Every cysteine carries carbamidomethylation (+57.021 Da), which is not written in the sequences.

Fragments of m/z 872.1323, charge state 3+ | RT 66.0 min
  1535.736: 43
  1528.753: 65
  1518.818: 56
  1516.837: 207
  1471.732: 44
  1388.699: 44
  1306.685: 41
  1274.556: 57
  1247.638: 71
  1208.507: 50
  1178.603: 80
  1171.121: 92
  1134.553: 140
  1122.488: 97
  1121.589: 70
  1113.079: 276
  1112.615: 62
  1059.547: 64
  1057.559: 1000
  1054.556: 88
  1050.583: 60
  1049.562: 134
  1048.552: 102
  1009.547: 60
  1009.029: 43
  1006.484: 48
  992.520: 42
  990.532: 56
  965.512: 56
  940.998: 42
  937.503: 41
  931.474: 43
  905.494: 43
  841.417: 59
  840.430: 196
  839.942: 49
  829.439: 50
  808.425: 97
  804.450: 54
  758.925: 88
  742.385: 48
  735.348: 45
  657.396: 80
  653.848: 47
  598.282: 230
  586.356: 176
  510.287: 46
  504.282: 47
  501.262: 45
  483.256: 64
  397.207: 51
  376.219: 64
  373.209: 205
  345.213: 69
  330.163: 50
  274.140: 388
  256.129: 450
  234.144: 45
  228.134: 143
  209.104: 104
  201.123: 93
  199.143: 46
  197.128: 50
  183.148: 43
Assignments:
376.219: y4
586.356: y6
657.396: y7
804.450: y8
905.494: y9
1049.562: y11
1178.603: y12
1306.685: y13
653.848: y13 2+
1516.837: y15
758.925: y15 2+
965.512: y19 2+
1009.029: y20 2+
1057.559: y21 2+
1121.589: y22 2+
1171.121: y23 2+
274.140: b3
373.209: b4
501.262: b5
742.385: b8
201.123: y2-NH3
1048.552: y21-H2O 2+
1113.079: y22-NH3 2+
256.129: b3-H2O
483.256: b5-H2O
1006.484: b20-NH3 2+
1054.556: b21-H2O 2+
345.213: a4
199.143: int(VV)
228.134: int(VQ)
598.282: int(PSGQLD)
Proposed sequence: SSVVQPSGQLDPIKEGSTFAPISAAK, near certain, 99%
Modified residues: none
Molecular formula: C115H188N30O39
Calculated monoisotopic mass: 2613.3650 Da
Intensity explained: 69%
Neutral mass: 2613.375 Da
Order not fixed by the main ion series: S1-V3, Q9-D11, P12-I13, G16-S17, P21-I22, S23-K26

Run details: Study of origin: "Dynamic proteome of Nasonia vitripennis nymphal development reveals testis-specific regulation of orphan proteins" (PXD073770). Derived from Nasonia vitripennis. The protease here was trypsin. The mass spectrometer was Q Exactive HF.